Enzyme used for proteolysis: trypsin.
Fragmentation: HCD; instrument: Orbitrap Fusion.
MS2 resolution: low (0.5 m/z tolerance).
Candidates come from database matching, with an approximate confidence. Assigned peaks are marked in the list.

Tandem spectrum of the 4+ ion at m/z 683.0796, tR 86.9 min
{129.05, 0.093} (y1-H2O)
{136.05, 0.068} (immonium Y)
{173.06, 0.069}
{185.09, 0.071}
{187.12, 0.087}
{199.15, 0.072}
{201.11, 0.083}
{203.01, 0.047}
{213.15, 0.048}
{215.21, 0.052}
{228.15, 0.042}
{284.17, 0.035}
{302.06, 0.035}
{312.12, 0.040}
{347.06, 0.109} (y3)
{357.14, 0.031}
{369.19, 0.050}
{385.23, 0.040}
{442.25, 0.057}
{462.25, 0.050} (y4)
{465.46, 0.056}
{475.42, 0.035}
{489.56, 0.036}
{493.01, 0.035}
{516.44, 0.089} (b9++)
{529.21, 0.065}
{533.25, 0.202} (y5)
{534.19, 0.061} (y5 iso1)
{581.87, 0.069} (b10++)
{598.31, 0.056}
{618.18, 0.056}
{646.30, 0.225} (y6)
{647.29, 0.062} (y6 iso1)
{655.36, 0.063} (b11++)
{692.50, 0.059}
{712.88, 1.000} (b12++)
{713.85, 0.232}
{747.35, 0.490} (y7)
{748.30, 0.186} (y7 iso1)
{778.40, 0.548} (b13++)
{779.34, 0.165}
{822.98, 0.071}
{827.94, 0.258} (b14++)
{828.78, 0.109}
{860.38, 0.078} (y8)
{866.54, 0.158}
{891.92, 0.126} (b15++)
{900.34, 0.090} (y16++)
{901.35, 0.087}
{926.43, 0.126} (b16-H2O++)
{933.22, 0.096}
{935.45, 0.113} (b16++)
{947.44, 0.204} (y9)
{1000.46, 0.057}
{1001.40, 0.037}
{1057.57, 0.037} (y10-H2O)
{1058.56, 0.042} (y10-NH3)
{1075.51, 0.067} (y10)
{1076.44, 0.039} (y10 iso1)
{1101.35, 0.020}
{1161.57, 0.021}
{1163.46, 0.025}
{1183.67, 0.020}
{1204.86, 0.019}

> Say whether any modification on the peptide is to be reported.
None.

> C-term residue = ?
Lysine, symbol K.

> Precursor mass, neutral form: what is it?
2728.289 Da [(m/z − 1.00728) × 4].

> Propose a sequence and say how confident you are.
SGDRYVDHTMFDMVQSLTIADSLK, almost certain

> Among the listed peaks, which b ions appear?
b9, b10, b11, b12, b13, b14, b15 and b16.

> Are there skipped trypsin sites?
1, on the C-terminal side of R4.

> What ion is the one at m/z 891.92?
The ion b15++ gives the peak at m/z 891.92; it corresponds to the first 15 residues (SGDRYVDHTMFDMVQ), charge 2+.